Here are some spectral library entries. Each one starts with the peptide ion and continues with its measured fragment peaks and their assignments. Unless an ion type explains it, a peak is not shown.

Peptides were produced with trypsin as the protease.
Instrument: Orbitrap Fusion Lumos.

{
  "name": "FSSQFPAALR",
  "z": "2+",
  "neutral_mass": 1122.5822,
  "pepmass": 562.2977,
  "data": [[120.080,0.689,"immonium F"],[157.133,0.074,"int(AL-CO)"],[175.118,0.243,"y1"],[185.128,0.048,"int(AL)"],[198.086,0.055,"int(SQ-H2O)"],[207.112,0.220,"a2"],[216.097,0.193,"int(SQ)"],[217.098,0.071,"b2-H2O"],[235.107,0.210,"b2"],[240.134,0.049,"int(PAA)"],[264.168,0.051,"y5++"],[288.203,0.056,"y2"],[304.130,0.053,"b3-H2O"],[432.187,0.054,"b4-H2O"],[527.330,1.000,"y5"],[674.398,0.562,"y6"],[785.433,0.076,"y7-NH3"],[802.455,0.161,"y7"],[889.489,0.399,"y8"],[976.523,0.207,"y9"]]
}
ID confidence: 99%

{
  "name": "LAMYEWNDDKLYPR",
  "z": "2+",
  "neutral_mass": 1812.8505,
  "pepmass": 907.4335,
  "data": [[157.133,0.162,"a2"],[159.091,0.169,"immonium W"],[175.118,0.198,"y1"],[185.128,0.446,"b2"],[249.159,0.318,"int(LY-CO)"],[255.144,0.103,"y2-NH3"],[267.116,0.229,"int(MY-CO)"],[272.171,0.384,"y2"],[277.154,0.075,"int(LY)"],[293.112,0.196,"int(YE)"],[295.111,0.120,"int(MY)"],[316.168,0.223,"b3"],[424.154,0.106,"int(MYE)"],[435.234,0.281,"y3"],[510.760,0.060,"y8++"],[548.320,0.143,"y4"],[603.795,0.131,"y9++"],[659.311,0.076,"y10-H2O++"],[668.314,0.073,"y10++"],[676.410,0.480,"y5"],[749.850,0.119,"y11++"],[791.439,0.361,"y6"],[815.370,0.122,"y12++"],[850.891,0.061,"y13++"],[1003.472,0.141,"y8-NH3"],[1020.508,0.652,"y8"],[1189.556,0.131,"y9-NH3"],[1206.587,1.000,"y9"],[1317.616,0.105,"y10-H2O"],[1335.629,0.625,"y10"],[1498.687,0.480,"y11"],[1629.734,0.178,"y12"]]
}
ID confidence: 99%

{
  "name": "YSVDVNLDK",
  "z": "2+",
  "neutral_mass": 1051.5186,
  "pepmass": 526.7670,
  "data": [[129.102,0.215,"y1-H2O"],[130.086,0.062,"y1-NH3"],[136.076,1.000,"immonium Y"],[147.113,0.141,"y1"],[159.113,0.039,"int(SV-CO)"],[169.097,0.023,"int(SV-H2O)"],[187.108,0.068,"int(SV)"],[200.139,0.028,"int(NL-CO)"],[214.119,0.034,"int(VN)"],[215.103,0.040,"int(VD)"],[223.108,0.331,"a2"],[228.134,0.045,"int(NL)"],[233.092,0.059,"b2-H2O"],[244.130,0.025,"y2-H2O"],[251.103,0.152,"b2"],[262.140,0.109,"y2"],[302.135,0.044,"int(SVD)"],[329.146,0.073,"int(DVN)"],[332.160,0.027,"b3-H2O"],[343.162,0.023,"int(NLD)"],[375.224,0.065,"y3"],[442.228,0.055,"int(DVNL)"],[472.238,0.026,"y4-NH3"],[489.267,0.117,"y4"],[588.336,0.186,"y5"],[703.363,0.325,"y6"],[802.431,0.347,"y7"],[871.451,0.025,"y8-H2O"],[889.462,0.400,"y8"]]
}
ID confidence: 99%